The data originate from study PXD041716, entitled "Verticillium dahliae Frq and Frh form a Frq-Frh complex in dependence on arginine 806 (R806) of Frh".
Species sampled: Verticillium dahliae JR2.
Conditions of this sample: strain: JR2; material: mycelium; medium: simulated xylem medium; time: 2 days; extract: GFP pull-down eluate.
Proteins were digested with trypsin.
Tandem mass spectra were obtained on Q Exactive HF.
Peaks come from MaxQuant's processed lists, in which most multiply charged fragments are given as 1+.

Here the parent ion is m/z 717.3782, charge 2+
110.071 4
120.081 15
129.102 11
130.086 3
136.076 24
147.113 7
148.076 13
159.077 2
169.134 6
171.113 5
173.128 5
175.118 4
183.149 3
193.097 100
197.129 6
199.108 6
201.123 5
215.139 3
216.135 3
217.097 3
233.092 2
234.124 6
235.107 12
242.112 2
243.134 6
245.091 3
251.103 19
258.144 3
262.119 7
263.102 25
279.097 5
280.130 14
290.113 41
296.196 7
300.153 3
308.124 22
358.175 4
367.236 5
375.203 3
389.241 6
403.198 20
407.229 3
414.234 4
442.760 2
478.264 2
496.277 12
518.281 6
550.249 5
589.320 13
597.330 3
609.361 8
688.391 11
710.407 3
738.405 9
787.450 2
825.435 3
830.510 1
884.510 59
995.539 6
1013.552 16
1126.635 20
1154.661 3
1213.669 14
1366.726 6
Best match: [+57.0215]-YSLEPVVAELEK
Conf.: probable
Alternative assignments: none
Chemical formula: C65H104N14O22 | Precursor error: -2.2 ppm
Ions assigned: a1 at 193.097; y8 at 884.510; b2-H2O at 290.113; immonium Y at 136.076; b2 at 308.124; b3-H2O at 403.198; y10 at 1126.635; y9 at 1013.552; a2 at 280.130; y11 at 1213.669; y5 at 589.320; int(PVVAE) at 496.277; y1-H2O at 129.102; y6 at 688.391; int(PVVAEL) at 609.361; y1 at 147.113; int(PVV) at 296.196; y3 at 389.241; int(PV) at 197.129; int(PV-CO) at 169.134; y4 at 518.281; int(LE) at 243.134; y9-H2O at 995.539; int(PVVA) at 367.236; int(VA) at 171.113; int(SL) at 201.123; b4 at 550.249; int(SL-CO) at 173.128; y2-H2O at 258.144; y1-NH3 at 130.086; int(LE-CO) at 215.139; int(VAE) at 300.153; y7 at 787.450; y8^2 at 442.760